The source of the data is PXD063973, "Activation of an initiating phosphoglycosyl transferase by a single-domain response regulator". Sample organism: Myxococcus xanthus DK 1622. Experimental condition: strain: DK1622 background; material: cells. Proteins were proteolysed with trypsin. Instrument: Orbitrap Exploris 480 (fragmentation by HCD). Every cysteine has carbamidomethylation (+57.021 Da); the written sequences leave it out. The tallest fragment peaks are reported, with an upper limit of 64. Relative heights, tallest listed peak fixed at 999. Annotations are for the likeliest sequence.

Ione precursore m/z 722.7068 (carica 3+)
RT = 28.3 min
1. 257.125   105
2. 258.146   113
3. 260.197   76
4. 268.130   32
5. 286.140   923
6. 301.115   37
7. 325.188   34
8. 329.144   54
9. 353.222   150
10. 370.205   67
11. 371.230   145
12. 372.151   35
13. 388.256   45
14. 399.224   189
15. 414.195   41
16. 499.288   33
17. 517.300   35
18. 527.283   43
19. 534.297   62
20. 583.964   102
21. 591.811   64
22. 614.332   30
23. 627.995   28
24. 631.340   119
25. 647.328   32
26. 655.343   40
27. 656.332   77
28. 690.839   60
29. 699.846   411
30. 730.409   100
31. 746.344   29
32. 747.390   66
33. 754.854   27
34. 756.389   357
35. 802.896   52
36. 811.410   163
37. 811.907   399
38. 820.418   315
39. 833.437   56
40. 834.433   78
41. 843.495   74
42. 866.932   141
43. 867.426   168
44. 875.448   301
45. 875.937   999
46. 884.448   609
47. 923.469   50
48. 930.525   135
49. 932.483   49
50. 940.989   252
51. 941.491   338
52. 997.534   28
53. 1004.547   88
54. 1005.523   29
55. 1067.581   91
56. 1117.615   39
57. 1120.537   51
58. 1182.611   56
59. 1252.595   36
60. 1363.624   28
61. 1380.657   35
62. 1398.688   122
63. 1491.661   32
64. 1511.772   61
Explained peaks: 257.125 internal-QQ, 258.146 a3, 260.197 y2, 268.130 b3-H2O, 286.140 b3, 371.230 y3-NH3, 372.151 internal-NEQ, 388.256 y3, 399.224 b4, 499.288 y4-H2O, 517.300 y4, 527.283 b5, 534.297 y9++, 591.811 y10++, 631.340 y5, 647.328 y11-H2O++, 655.343 b6, 656.332 y11++, 690.839 y12-H2O++, 699.846 y12++, 730.409 y6, 747.390 y13-H2O++, 756.389 y13++, 811.410 y14-H2O++, 811.907 y14-NH3++, 820.418 y14++, 843.495 y7, 875.448 y15-H2O++, 875.937 y15-NH3++, 884.448 y15++, 930.525 y8, 932.483 y16-NH3++, 940.989 y16++, 941.491 y16++ isotope, 997.534 y17++, 1067.581 y9, 1182.611 y10, 1398.688 y12, 1511.772 y13
Call: GDLIQQISEDHSLVNEQIK
ID confidence: confident
Runners-up: nothing close
PTMs: none
Monoisotopic mass: 2165.0964 Da
Error: +1.0 ppm
Cleavages seen: 16 of 18
Residues whose order the peaks leave open: G1-D2, I18-K19